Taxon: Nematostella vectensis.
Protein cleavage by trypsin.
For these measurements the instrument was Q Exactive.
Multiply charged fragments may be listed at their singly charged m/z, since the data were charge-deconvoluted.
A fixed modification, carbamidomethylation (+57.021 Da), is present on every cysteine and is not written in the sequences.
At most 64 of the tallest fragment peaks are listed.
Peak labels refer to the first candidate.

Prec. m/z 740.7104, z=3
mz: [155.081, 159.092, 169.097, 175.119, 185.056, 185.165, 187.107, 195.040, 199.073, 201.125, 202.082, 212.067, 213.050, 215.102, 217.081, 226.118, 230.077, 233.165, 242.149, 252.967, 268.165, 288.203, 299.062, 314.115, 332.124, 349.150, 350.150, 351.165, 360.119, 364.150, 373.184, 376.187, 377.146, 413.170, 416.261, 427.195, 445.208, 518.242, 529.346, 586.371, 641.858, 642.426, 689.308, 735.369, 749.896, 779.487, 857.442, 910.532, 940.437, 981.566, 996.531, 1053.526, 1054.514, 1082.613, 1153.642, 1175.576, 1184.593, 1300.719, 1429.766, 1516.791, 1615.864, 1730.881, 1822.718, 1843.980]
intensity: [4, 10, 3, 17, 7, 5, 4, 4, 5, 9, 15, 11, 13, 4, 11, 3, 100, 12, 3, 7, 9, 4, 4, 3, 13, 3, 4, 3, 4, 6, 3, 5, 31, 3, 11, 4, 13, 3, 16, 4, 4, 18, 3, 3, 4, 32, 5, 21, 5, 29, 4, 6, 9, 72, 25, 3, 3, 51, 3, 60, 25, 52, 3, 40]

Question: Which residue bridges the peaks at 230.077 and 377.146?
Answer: That is a gap of 147.069, so it matches phenylalanine (F) (residue mass 147.068).

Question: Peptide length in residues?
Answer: 19 residues.

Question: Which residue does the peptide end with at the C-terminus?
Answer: Arginine, R.

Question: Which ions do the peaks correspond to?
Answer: 175.119 -> y1 +R | 288.203 -> y2 +L | 416.261 -> y3 +Q | 529.346 -> y4 +I | 642.426 -> y5 +L | 779.487 -> y6 +H | 910.532 -> y7 +M | 981.566 -> y8 +A | 1082.613 -> y9 +T | 1153.642 -> y10 +A | 1300.719 -> y11 +F | 1429.766 -> y12 +E | 1516.791 -> y13 +S | 1615.864 -> y14 +V | 1730.881 -> y15 +D | 1843.980 -> y16 +L | 230.077 -> b2 +DN | 377.146 -> b3 +F | 641.858 -> y11-H2O++ | 749.896 -> y13-H2O++ | 857.442 -> y15-NH3++ | 212.067 -> b2-H2O | 213.050 -> b2-NH3 | 360.119 -> b3-NH3 | 202.082 -> a2 | 349.150 -> a3 | 169.097 -> int. VS-H2O | 187.107 -> int. VS | 199.073 -> int. SE-H2O | 215.102 -> int. DV | 217.081 -> int. SE | 242.149 -> int. IQ | 364.150 -> int. SEF | 376.187 -> int. FLD

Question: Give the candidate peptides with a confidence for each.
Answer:
#1 DNFLDVSEFATAMHLIQLR (prob. 99%)

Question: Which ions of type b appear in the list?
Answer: b2 and b3.